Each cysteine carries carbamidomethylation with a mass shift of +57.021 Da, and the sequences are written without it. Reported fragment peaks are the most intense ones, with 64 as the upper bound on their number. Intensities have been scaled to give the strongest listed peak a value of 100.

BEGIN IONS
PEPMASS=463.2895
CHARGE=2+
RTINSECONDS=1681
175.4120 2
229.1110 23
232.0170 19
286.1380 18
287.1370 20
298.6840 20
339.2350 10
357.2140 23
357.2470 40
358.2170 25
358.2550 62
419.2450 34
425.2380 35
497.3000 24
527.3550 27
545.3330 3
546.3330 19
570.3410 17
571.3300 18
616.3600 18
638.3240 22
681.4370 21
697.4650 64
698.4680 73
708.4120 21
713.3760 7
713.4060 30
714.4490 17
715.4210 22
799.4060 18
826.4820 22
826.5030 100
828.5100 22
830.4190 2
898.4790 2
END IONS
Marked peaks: 357.2470 y(3) +PLK; 527.3550 y(5) +GI; 697.4650 y(7) +GL; 826.5030 y(8) +E; 286.1380 b(3) +VEG
ID: VEGLGIPLK
Reliability: 99%
Mods: none
Formula: C43H76N10O12
Error: +0.0 ppm
Explained intensity: 28%
Bond coverage: 5 of 8
Residues whose order the peaks leave open: G5-I6, P7-K9

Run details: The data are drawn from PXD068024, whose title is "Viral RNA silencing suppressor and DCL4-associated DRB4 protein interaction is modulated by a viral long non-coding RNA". Sample organism: Nicotiana benthamiana. Recorded for this sample: material: leaf; treatment: TurboID-EYFP-p14 (bait); extract: streptavidin enrichment of biotinylated proteins; dose: 200 µM biotin; time: 40 h post-infiltration plus 6 h biotin; method: timsTOF Pro 2, DDA. The proteins were cleaved with trypsin.